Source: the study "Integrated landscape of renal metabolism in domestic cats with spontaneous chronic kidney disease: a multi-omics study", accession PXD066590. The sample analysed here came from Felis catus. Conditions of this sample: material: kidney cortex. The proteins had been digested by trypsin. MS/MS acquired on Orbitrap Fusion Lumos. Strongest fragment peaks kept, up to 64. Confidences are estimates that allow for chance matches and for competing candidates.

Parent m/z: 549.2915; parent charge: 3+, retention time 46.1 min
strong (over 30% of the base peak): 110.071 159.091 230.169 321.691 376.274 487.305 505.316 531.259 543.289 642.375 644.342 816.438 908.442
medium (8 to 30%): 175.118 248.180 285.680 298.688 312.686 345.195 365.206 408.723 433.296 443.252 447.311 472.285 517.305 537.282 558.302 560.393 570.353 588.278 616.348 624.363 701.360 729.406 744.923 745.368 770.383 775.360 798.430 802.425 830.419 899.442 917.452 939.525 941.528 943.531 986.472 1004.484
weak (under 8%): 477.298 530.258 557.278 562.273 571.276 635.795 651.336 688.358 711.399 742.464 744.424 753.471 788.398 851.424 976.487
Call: (tmt)-DADLWSSHEK(tmt) (99%)
Modifications: a TMT 6/10/11-plex tag on the N-terminus and a TMT 6/10/11-plex tag on K10
Formula: C67[13C]8H114N16[15N]2O23
Monoisotopic mass: 1644.8513 Da
From protein: Serine hydroxymethyltransferase (SHMT1, A0ABI7XTY9)
Protein positions: 11-20
Organism: Felis catus
Measured neutral mass: 1644.853 Da
Order not shown by the fragments: A2-D3
Ion assignments: 376.274 y1, 505.316 y2, 642.375 y3, 321.691 y3²⁺, 729.406 y4, 365.206 y4²⁺, 816.438 y5, 408.723 y5²⁺, 558.302 y7²⁺, 651.336 y9²⁺, 345.195 b1, 531.259 b3, 644.342 b4, 830.419 b5, 917.452 b6, 1004.484 b7, 571.276 b8²⁺, 635.795 b9²⁺, 487.305 y2-H2O, 624.363 y3-H2O, 312.686 y3-H2O²⁺, 711.399 y4-H2O, 798.430 y5-H2O, 899.442 b6-H2O, 986.472 b7-H2O, 562.273 b8-H2O²⁺, 616.348 a4, 802.425 a5, 976.487 a7, 543.289 p-H2O³⁺, 110.071 immonium H, 159.091 immonium W, 230.169 intact tag